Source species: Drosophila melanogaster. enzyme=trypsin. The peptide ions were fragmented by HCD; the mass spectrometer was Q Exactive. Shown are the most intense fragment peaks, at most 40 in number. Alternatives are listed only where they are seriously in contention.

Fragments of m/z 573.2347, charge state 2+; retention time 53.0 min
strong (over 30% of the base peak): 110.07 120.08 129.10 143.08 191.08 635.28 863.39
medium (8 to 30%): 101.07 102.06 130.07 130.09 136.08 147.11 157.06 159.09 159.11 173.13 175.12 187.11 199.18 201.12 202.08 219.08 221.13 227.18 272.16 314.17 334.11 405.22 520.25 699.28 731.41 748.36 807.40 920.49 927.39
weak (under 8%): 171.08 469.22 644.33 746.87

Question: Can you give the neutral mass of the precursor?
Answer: Neutral mass: 1144.455 Da; formula: (m/z − 1.00728) × 2.

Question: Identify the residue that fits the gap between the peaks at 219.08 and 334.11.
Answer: Taking the difference yields 115.03, in agreement with aspartate (D), residue mass 115.03.

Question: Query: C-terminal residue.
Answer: Arginine (R).

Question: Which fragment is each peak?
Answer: 175.12 y(1) +R, 469.22 y(3) +FM[Oxidation], 699.28 y(5) +DD, 927.39 y(7) +DI, 219.08 b(2) +SM, 334.11 b(3) +D, 405.22 y(3)-CH4SO, 520.25 y(4)-CH4SO, 635.28 y(5)-CH4SO, 748.36 y(6)-CH4SO, 863.39 y(7)-CH4SO, 191.08 a(2), 120.08 immonium F

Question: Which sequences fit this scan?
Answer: SMDIDDFM[Oxidation]R
Estimated probability: 0.99